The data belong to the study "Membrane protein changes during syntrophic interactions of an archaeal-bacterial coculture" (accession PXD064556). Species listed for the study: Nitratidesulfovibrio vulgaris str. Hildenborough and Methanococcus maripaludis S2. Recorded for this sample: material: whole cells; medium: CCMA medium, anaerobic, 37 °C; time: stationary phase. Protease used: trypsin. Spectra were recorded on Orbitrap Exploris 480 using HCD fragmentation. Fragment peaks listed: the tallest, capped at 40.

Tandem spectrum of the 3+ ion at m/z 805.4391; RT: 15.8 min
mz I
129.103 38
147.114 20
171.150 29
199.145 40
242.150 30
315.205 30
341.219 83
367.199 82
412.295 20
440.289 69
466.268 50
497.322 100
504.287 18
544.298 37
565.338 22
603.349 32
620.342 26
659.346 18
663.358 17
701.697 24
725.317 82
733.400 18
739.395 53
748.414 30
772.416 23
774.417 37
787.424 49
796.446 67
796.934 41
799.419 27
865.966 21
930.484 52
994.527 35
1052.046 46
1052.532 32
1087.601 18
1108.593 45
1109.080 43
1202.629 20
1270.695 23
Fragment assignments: y7 774.417, y11 1087.601, y11^2 544.298, y12 1202.629, y17^2 865.966, y18^2 930.484, y19^2 994.527, y20^2 1052.046, y20^3 701.697, y21^2 1108.593, y21^3 739.395, y22^3 772.416, b2 199.145, a2 171.150, precursor-18^3 799.419
Rank 1: VVIDKENTTIVDGAGKGDDIKAR
Match confidence: 90%
Modifications: none; Formula: C102H176N30O37; Backbone bonds with an ion: 9 of 22; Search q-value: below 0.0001; From protein: Chaperonin GroEL (groEL, Q72AL6); Position in protein: 323-345; Stretches of unproven order: N7-V11, G13-K16, G17-R23